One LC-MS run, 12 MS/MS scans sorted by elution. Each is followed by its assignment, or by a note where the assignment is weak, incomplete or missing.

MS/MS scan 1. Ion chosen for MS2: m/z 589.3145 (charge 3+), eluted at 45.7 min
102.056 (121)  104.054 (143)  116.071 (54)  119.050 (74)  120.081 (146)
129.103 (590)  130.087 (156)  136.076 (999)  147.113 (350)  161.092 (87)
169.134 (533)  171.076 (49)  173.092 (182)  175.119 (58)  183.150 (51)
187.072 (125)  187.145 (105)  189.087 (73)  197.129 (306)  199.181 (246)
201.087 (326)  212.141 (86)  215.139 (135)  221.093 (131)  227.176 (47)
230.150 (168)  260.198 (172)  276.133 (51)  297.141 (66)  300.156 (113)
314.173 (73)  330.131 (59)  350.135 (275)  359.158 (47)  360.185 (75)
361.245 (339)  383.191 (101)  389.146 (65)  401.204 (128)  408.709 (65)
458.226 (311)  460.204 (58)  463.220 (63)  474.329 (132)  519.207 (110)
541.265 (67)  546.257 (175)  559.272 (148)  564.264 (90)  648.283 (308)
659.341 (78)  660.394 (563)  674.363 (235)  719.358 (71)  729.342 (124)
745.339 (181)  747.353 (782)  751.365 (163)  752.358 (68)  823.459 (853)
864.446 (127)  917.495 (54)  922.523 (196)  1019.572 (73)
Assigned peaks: 147.113 [y1+], 260.198 [y2+], 361.245 [y3+], 474.329 [y4+], 660.394 [y6+], 823.459 [y7+], 922.523 [y8+], 1019.572 [y9+], 189.087 [b2+], 648.283 [b6+], 747.353 [b7+], 129.103 [y1-H2O+], 130.087 [y1-NH3+], 171.076 [b2-H2O+], 401.204 [b4-NH3+], 729.342 [b7-H2O+], 161.092 [a2+], 719.358 [a7+], 169.134 [int. VP-CO], 187.072 [int. GE], 187.145 [int. IT-CO], 197.129 [int. VP], 212.141 [int. TK-H2O], 215.139 [int. IT], 221.093 [int. YG], 230.150 [int. TK], 300.156 [int. GEI], 330.131 [int. N[Deamidated]DV], 350.135 [int. YGE], 359.158 [int. KN[Deamidated]D], 458.226 [int. KN[Deamidated]DV], 460.204 [int. TKN[Deamidated]D], 463.220 [int. YGEI], 546.257 [int. PVYGE], 659.341 [int. PVYGEI], 102.056 [Imm-E], 136.076 [Imm-Y]
Top hit: TSTKN[Deamidated]DVPVYGEITLK (fairly high)
Precursor mass error: +4.0 ppm; Residues the ladder does not order: T1-S2, T3-D6, G11-E12

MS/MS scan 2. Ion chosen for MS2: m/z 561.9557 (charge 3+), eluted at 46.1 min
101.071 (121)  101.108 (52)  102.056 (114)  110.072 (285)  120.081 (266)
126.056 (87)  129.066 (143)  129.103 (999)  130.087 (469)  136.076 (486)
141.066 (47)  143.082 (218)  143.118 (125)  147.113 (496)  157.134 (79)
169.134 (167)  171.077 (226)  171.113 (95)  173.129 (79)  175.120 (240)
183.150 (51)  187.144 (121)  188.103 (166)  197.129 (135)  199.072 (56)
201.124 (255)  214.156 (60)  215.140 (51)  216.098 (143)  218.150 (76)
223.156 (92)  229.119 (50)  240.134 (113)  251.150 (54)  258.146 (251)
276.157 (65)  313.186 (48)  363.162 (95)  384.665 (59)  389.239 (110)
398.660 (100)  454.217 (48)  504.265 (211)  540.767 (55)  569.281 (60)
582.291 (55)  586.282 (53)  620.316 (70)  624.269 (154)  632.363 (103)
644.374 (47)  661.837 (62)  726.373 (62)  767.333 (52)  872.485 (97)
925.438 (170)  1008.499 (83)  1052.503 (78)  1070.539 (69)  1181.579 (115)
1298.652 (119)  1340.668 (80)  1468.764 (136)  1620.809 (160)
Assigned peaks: 147.113 [y1+], 276.157 [y2+], 389.239 [y3+], 504.265 [y4+], 632.363 [y5+], 1298.652 [y11+], 1468.764 [y13+], 216.098 [b2+], 1052.503 [b10+], 129.103 [y1-H2O+], 130.087 [y1-NH3+], 258.146 [y2-H2O+], 1181.579 [y10-H2O+], 726.373 [y13-NH3++], 199.072 [b2-NH3+], 582.291 [b11-NH3++], 188.103 [a2+], 101.108 [Imm-K], 102.056 [Imm-E]
Top hit: NTGIVETSIVKDIEK and a calcium ion in place of two protons (+37.947 Da), position not fixed by the fragments (fairly high)

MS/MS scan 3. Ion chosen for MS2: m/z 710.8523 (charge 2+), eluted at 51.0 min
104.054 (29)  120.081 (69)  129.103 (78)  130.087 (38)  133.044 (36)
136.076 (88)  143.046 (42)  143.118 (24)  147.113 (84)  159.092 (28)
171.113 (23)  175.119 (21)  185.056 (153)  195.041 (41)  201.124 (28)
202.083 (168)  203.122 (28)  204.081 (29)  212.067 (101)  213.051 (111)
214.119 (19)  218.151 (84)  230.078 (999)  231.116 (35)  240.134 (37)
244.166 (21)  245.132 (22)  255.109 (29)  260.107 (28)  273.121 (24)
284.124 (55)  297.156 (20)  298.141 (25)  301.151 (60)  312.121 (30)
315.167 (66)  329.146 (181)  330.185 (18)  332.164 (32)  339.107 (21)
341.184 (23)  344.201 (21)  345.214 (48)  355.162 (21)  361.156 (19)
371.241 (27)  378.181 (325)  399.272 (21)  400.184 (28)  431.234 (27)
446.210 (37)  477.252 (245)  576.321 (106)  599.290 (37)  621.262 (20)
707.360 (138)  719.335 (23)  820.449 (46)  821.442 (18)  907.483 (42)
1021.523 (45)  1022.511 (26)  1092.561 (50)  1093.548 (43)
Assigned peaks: 147.113 [y1+], 218.151 [y2+], 378.181 [y3+], 477.252 [y4+], 576.321 [y5+], 707.360 [y6+], 820.449 [y7+], 907.483 [y8+], 1021.523 [y9+], 1092.561 [y10+], 230.078 [b2+], 329.146 [b3+], 400.184 [b4+], 129.103 [y1-H2O+], 130.087 [y1-NH3+], 201.124 [y2-NH3+], 361.156 [y3-NH3+], 212.067 [b2-H2O+], 213.051 [b2-NH3+], 312.121 [b3-NH3+], 202.083 [a2+], 301.151 [a3+], 143.118 [int. VA-CO], 171.113 [int. VA], 203.122 [int. MV-CO], 214.119 [int. NV], 231.116 [int. MV], 245.132 [int. LM], 255.109 [int. ANS-H2O], 260.107 [int. VC[Carbamidomethyl]], 273.121 [int. ANS], 297.156 [int. NSL-H2O], 315.167 [int. NSL], 330.185 [int. MVV], 332.164 [int. SLM], 344.201 [int. LMV], 431.234 [int. SLMV], 446.210 [int. NSLM], 104.054 [Imm-M], 133.044 [Imm-C(cam)]
Top hit: N[Deamidated]NVANSLMVVC[Carbamidomethyl]AK (low) / NN[Deamidated]VANSLMVVC[Carbamidomethyl]AK (low)
The peaks do not settle the modification site.

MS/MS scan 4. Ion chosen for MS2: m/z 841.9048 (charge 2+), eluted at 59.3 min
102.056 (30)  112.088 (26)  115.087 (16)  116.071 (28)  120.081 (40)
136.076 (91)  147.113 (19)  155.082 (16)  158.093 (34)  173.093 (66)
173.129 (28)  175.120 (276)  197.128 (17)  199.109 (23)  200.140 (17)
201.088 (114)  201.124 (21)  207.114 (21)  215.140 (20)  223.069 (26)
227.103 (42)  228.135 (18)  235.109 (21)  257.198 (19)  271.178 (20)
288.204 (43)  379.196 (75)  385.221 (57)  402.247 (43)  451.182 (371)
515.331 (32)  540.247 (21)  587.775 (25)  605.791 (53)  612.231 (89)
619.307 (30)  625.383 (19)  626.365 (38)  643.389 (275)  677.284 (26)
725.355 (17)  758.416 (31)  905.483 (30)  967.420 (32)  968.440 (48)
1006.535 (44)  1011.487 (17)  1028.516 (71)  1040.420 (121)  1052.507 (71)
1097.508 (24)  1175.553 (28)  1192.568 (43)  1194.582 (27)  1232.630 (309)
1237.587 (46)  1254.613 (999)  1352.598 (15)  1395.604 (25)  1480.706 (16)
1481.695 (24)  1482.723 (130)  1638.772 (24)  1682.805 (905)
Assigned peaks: 175.120 [y1+], 288.204 [y2+], 402.247 [y3+], 515.331 [y4+], 643.389 [y5+], 758.416 [y6+], 905.483 [y7+], 1006.535 [y8+], 1232.630 [y10+], 1482.723 [y12+], 201.088 [b2+], 451.182 [b4+], 677.284 [b6+], 1040.420 [b9+], 1395.604 [b12+], 158.093 [y1-NH3+], 271.178 [y2-NH3+], 385.221 [y3-NH3+], 626.365 [y5-NH3+], 173.093 [a2+], 1682.805 [parent+], 199.109 [int. PE-CO], 200.140 [int. LN-CO], 227.103 [int. PE], 228.135 [int. LN], 102.056 [Imm-E], 112.088 [Imm-R-NH3], 120.081 [Imm-F]
Top hit: AEIDPETFDQLNIR, carrying a sodium ion in place of a proton (+21.982 Da) at an undetermined site (fairly high)

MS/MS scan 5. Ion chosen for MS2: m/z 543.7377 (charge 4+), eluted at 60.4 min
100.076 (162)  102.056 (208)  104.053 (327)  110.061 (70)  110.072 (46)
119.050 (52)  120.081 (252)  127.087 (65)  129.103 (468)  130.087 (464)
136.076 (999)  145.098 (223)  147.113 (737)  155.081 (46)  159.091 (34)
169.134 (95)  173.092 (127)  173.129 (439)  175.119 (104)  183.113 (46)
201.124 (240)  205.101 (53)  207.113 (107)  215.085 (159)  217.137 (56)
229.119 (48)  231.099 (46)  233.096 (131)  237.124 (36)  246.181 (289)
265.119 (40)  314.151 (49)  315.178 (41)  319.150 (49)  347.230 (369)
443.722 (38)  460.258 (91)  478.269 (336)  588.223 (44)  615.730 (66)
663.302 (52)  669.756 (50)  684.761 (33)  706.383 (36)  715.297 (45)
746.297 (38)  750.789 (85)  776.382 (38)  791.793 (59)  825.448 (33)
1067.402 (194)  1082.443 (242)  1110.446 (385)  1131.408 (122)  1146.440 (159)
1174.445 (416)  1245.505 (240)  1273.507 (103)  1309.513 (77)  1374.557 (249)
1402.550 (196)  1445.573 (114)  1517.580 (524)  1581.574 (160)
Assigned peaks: 147.113 [y1+], 246.181 [y2+], 347.230 [y3+], 478.269 [y4+], 706.383 [y6+], 173.092 [b2+], 1174.445 [b10+], 1581.574 [b13+], 129.103 [y1-H2O+], 130.087 [y1-NH3+], 460.258 [y4-H2O+], 155.081 [b2-H2O+], 1110.446 [b10-CH4SO+], 1273.507 [b11-CH4SO+], 1402.550 [b12-CH4SO+], 1517.580 [b13-CH4SO+], 145.098 [a2+], 173.129 [int. TV-CO], 183.113 [int. TV-H2O], 201.124 [int. TV], 205.101 [int. MT-CO], 215.085 [int. MT-H2O], 229.119 [int. DL], 233.096 [int. MT], 237.124 [int. TY-CO], 265.119 [int. TY], 102.056 [Imm-E], 104.053 [Imm-M], 136.076 [Imm-Y]
Top hit: ATYDLAQM[Oxidation]PEYEDLMTVK with a potassium ion in place of a proton (+37.956 Da); the site is not settled (low)

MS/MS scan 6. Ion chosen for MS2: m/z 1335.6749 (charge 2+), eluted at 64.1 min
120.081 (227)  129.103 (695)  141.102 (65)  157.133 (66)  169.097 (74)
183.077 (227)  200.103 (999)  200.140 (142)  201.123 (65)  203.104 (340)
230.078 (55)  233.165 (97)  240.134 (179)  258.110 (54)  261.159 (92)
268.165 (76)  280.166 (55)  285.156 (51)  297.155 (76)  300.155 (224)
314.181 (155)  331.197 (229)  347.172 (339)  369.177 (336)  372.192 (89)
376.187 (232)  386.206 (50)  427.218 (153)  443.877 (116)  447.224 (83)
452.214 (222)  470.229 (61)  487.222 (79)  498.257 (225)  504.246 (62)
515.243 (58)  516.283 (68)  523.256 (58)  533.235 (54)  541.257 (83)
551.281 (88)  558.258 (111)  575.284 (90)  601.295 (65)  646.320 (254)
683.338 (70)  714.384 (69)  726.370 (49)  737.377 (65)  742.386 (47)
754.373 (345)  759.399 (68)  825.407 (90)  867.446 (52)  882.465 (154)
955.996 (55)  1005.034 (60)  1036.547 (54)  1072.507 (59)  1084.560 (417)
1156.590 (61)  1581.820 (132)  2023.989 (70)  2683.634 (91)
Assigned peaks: 203.104 [y2+], 331.197 [y3+], 516.283 [y5+], 1084.560 [y11+], 1581.820 [y16+], 200.103 [b2+], 347.172 [b3+], 575.284 [b5+], 646.320 [b6+], 759.399 [b7+], 183.077 [b2-NH3+], 558.258 [b5-NH3+], 742.386 [b7-NH3+], 1072.507 [b10-NH3+], 240.134 [int. APA], 285.156 [int. VNA], 300.155 [int. LDA], 314.181 [int. NAK], 369.177 [int. EAPA], 376.187 [int. FLD], 386.206 [int. TVNA], 427.218 [int. PSLE], 447.224 [int. FLDA], 470.229 [int. PAAET], 498.257 [int. PSLEA], 504.246 [int. QFLD], 120.081 [Imm-F]
Top hit: AQFLDALNDTPSLEAPAAETVNAKPS (fairly high)
Precursor mass error: +6.3 ppm; Residues the ladder does not order: A1-Q2, L4-D5, N8-T10, P11-A15, P16-V21, N22-A23, P25-S26

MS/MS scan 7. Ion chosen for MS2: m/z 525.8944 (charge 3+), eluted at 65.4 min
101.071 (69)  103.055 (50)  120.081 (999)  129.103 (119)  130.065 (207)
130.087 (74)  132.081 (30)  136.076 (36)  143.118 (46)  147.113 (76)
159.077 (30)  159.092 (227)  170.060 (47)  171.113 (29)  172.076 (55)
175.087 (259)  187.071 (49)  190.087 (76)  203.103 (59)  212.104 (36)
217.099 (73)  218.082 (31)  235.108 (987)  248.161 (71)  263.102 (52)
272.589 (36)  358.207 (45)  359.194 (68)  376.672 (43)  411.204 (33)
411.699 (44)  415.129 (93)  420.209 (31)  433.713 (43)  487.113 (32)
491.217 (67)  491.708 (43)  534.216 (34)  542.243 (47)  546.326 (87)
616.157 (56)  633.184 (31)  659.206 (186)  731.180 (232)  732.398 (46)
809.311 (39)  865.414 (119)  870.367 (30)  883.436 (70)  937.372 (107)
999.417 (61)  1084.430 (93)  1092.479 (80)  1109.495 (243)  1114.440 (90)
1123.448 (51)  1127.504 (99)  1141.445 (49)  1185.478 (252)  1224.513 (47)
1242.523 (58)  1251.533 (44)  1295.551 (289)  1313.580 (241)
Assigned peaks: 147.113 [y1+], 248.161 [y2+], 546.326 [y5+], 732.398 [y6+], 1127.504 [y9+], 1242.523 [y10+], 1313.580 [y11+], 263.102 [b2+], 731.180 [b6+], 129.103 [y1-H2O+], 130.087 [y1-NH3+], 358.207 [y3-H2O+], 359.194 [y3-NH3+], 491.217 [y8-NH3++], 1109.495 [y9-H2O+], 1224.513 [y10-H2O+], 1295.551 [y11-H2O+], 235.108 [a2+], 143.118 [int. GI-CO], 159.077 [int. AD-CO], 171.113 [int. GI], 187.071 [int. AD], 101.071 [Imm-Q], 120.081 [Imm-F], 159.092 [Imm-W]
Top hit: DFADEDIWGIQTK with a calcium ion in place of two protons (+37.947 Da) (unlocalised) (fairly high)

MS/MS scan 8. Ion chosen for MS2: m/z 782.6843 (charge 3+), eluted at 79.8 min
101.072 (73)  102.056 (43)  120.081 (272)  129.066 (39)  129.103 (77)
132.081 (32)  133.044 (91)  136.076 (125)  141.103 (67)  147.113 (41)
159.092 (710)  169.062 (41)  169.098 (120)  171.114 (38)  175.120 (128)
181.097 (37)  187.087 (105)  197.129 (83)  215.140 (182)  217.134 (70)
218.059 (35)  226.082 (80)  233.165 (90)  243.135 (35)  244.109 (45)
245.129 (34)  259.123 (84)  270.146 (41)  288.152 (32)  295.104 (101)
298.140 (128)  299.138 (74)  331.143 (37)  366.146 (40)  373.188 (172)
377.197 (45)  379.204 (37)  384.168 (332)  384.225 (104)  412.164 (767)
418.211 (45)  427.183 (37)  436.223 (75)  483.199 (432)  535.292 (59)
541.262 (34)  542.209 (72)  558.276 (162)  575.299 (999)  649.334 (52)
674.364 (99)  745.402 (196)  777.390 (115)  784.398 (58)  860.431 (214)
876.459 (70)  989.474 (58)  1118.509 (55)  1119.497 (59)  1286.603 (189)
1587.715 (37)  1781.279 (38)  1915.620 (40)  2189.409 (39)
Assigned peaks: 175.120 [y1+], 377.197 [y3+], 575.299 [y5+], 288.152 [y5++], 674.364 [y6+], 745.402 [y7+], 860.431 [y8+], 989.474 [y9+], 1118.509 [y10+], 1286.603 [y12+], 169.062 [b2+], 226.082 [b3+], 412.164 [b4+], 483.199 [b5+], 558.276 [y5-NH3+], 384.168 [a4+], 141.103 [int. PA-CO], 169.098 [int. PA], 171.114 [int. AV], 197.129 [int. VP], 244.109 [int. GW], 270.146 [int. PTA], 298.140 [int. PAE], 427.183 [int. PAEE], 542.209 [int. PAEED], 102.056 [Imm-E], 120.081 [Imm-F], 159.092 [Imm-W]
Top hit: AN[Ammonia-loss]GWAFISDDPAEEDAVPTAMR (medium)

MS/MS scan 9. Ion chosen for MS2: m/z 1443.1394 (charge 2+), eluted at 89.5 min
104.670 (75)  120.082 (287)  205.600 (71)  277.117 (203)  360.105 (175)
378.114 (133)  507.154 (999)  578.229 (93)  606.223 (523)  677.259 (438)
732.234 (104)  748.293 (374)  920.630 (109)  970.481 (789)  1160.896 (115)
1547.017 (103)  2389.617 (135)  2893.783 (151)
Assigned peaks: 970.481 [y9+], 378.114 [b3+], 507.154 [b4+], 606.223 [b5+], 677.259 [b6+], 748.293 [b7+], 360.105 [b3-H2O+], 578.229 [a5+], 277.117 [int. FE], 120.082 [Imm-F]
Top hit: C[Pyro-carbamidomethyl]SFEVAAMDLGMGSTFLDPVSSQMGHK (low)

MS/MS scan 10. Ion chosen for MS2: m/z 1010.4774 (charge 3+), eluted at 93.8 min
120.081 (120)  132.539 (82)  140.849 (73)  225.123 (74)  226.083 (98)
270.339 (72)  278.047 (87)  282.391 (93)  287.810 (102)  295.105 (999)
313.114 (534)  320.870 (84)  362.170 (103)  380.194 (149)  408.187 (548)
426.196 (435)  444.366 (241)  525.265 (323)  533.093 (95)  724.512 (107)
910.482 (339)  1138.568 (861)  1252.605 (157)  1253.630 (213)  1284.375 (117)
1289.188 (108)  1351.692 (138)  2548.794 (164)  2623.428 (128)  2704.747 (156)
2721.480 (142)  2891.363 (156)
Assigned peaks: 910.482 [y7+], 1138.568 [y9+], 1252.605 [y10+], 1351.692 [y11+], 226.083 [b3+], 313.114 [b4+], 426.196 [b5+], 525.265 [b6+], 295.105 [b4-H2O+], 408.187 [b5-H2O+], 362.170 [int. VDF], 120.081 [Imm-F]
Top hit: GN[Ammonia-loss]ASLVDFVADSDSSMVVNPMPNLYFTR (low)

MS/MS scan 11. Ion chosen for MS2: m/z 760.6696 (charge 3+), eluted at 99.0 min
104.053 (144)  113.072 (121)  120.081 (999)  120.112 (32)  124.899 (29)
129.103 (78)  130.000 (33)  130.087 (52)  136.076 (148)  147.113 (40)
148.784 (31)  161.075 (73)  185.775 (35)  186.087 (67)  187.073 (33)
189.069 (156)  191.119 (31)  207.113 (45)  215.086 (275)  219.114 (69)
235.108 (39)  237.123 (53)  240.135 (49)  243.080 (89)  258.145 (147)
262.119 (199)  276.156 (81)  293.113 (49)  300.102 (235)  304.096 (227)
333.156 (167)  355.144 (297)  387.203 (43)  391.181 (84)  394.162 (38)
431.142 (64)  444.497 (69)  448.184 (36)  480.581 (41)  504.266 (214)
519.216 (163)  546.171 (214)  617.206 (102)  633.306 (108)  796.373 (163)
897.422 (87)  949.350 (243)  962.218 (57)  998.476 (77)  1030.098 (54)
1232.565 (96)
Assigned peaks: 147.113 [y1+], 276.156 [y2+], 391.181 [y3+], 504.266 [y4+], 633.306 [y5+], 796.373 [y6+], 897.422 [y7+], 998.476 [y8+], 1232.565 [y10+], 243.080 [b2+], 300.102 [b3+], 431.142 [b4+], 546.171 [b5+], 617.206 [b6+], 949.350 [b9+], 129.103 [y1-H2O+], 130.087 [y1-NH3+], 258.145 [y2-H2O+], 215.086 [a2+], 161.075 [int. GM-CO], 186.087 [int. NA], 187.073 [int. DA], 189.069 [int. GM], 191.119 [int. AF-CO], 207.113 [int. FS-CO], 219.114 [int. AF], 235.108 [int. FS], 262.119 [int. FN], 293.113 [int. YE], 304.096 [int. GMD], 333.156 [int. AFN], 394.162 [int. TYE], 448.184 [int. DAFN], 104.053 [Imm-M], 120.081 [Imm-F], 136.076 [Imm-Y]
Top hit: C[Pyro-carbamidomethyl]VGMDAFNAVFSTTYELDEK (medium)

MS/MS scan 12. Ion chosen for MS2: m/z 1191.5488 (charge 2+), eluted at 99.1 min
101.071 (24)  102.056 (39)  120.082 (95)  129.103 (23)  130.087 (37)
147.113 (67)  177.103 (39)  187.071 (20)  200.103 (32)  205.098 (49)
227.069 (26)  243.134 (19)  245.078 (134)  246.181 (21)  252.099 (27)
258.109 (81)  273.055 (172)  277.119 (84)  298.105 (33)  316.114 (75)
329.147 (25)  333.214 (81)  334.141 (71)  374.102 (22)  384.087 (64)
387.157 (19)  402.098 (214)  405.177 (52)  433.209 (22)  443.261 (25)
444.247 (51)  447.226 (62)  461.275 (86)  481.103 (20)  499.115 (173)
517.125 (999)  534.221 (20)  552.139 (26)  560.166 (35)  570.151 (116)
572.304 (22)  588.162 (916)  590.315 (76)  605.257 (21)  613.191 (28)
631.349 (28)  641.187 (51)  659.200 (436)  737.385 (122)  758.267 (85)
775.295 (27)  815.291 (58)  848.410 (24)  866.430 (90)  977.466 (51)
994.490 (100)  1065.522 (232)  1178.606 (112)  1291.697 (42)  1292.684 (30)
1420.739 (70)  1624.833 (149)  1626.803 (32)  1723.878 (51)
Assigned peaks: 147.113 [y1+], 246.181 [y2+], 333.214 [y3+], 461.275 [y4+], 590.315 [y5+], 737.385 [y6+], 866.430 [y7+], 994.490 [y8+], 1065.522 [y9+], 1178.606 [y10+], 1291.697 [y11+], 1420.739 [y12+], 1624.833 [y14+], 1723.878 [y15+], 273.055 [b2+], 402.098 [b3+], 517.125 [b4+], 588.162 [b5+], 659.200 [b6+], 758.267 [b7+], 815.291 [b8+], 129.103 [y1-H2O+], 130.087 [y1-NH3+], 443.261 [y4-H2O+], 444.247 [y4-NH3+], 572.304 [y5-H2O+], 848.410 [y7-H2O+], 977.466 [y8-NH3+], 384.087 [b3-H2O+], 499.115 [b4-H2O+], 570.151 [b5-H2O+], 641.187 [b6-H2O+], 374.102 [a3+], 560.166 [a5+], 177.103 [int. GF-CO], 187.071 [int. DA], 200.103 [int. AQ], 205.098 [int. GF], 227.069 [int. ED-H2O], 243.134 [int. EL], 245.078 [int. ED], 258.109 [int. QE], 277.119 [int. FE], 298.105 [int. EDA-H2O], 316.114 [int. EDA], 329.147 [int. AQE], 334.141 [int. GFE], 405.177 [int. QEF], 433.209 [int. VGFE], 447.226 [int. GFEL], 534.221 [int. QEFE], 101.071 [Imm-Q], 102.056 [Imm-E], 120.082 [Imm-F]
Top hit: C[Pyro-carbamidomethyl]EEDAAVGFELLAQEFEQSVK (medium)

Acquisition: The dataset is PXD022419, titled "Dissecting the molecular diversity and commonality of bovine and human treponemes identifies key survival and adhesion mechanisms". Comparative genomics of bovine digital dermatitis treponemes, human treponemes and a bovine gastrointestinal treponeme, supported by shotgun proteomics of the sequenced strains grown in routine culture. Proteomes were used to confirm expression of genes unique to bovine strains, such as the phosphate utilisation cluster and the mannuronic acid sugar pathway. Proteins were proteolysed with trypsin. The instrument was Q Exactive.